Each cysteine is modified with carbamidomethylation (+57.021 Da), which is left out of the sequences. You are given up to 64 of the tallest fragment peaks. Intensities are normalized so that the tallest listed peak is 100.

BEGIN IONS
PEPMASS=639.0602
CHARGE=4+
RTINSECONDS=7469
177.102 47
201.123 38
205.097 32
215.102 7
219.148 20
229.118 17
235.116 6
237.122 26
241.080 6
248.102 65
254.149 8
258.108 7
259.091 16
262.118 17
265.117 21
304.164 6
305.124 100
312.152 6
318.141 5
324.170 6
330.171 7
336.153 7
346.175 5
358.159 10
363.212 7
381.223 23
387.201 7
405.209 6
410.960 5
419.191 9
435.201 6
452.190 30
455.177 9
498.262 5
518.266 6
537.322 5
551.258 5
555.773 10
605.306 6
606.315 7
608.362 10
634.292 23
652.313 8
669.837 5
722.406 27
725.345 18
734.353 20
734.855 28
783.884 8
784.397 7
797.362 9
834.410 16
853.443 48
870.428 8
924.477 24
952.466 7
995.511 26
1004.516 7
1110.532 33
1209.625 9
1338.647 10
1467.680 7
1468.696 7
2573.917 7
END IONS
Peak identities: 381.22 is y3 +PHK | 537.32 is y4 +R | 608.36 is y5 +A | 722.41 is y6 +N | 853.44 is y7 +M | 924.48 is y8 +A | 995.51 is y9 +A | 498.26 is y9++ | 1110.53 is y10 +D | 555.77 is y10++ | 1209.63 is y11 +V | 605.31 is y11++ | 1338.65 is y12 +E | 669.84 is y12++ | 1467.68 is y13 +E | 734.35 is y13++ | 783.88 is y14++ +V | 834.41 is y15++ +T | 248.10 is b2 +(carb)-GF | 305.12 is b3 +G | 452.19 is b4 +F | 551.26 is b5 +V | 652.31 is b6 +T | 363.21 is y3-H2O | 725.35 is y13-H2O++ | 634.29 is b6-H2O | 797.36 is b7-H2O | 177.10 is int. FG-CO | 201.12 is int. VT | 205.10 is int. FG | 215.10 is int. VD | 229.12 is int. VE | 235.12 is int. PH | 237.12 is int. TY-CO | 241.08 is int. EE-H2O | 258.11 is int. DAA | 259.09 is int. EE | 265.12 is int. TY | 304.16 is int. GFV | 318.14 is int. TYA-H2O | 336.15 is int. TYA | 358.16 is int. VEE | 405.21 is int. GFVT | 734.86 is y13++ isotope
Peptide: (carb)-GFGFVTYATVEEVDAAMNARPHK [99%]
PTMs: carbamylation on the N-terminus | Formula: C113H169N31O35S | Calculated monoisotopic mass: 2552.2118 Da | Matched intensity: 84% | Residues whose order the peaks leave open: G1-F2, Y7-A8, P21-K23

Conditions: The sample originates from Homo sapiens. Protease for the digest: trypsin. Fragmentation = HCD.